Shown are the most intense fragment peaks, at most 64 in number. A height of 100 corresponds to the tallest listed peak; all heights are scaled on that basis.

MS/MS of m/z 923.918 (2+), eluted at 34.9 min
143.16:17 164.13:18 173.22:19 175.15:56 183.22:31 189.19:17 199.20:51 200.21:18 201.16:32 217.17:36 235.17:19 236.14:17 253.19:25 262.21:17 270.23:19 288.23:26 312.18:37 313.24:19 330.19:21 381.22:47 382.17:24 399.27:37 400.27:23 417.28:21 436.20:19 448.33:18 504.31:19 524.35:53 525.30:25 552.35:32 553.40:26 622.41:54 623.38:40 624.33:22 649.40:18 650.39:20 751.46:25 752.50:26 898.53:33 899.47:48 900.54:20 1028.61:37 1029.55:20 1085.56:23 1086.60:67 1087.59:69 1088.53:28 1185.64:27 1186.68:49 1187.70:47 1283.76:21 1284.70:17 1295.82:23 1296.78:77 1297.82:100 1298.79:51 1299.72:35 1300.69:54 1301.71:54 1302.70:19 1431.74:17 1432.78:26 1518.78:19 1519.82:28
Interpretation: ESLSMNGTEFEGNYLR
Confidence in the match: confident
PTMs: none; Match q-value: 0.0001; Observed mass: 1845.821 Da; Order not shown by the fragments: E1-S2, G7-E9, G12-Y14
What each peak is:
* 175.15 = y1
* 189.19 = a2
* 199.20 = b2-H2O
* 217.17 = b2
* 270.23 = y2-H2O
* 288.23 = y2
* 312.18 = b3-H2O
* 330.19 = b3
* 399.27 = b4-H2O
* 417.28 = b4
* 622.41 = y5
* 650.39 = y11^2+
* 751.46 = y6
* 898.53 = y7
* 1185.64 = y10
* 1299.72 = y11

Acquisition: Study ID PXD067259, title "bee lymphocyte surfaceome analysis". The sample was prepared from Apis mellifera. The protein sample was treated with trypsin for digestion. Fragment spectra were generated by HCD and measured on Orbitrap Exploris 240. Expect fragment mass errors of up to 0.5 m/z.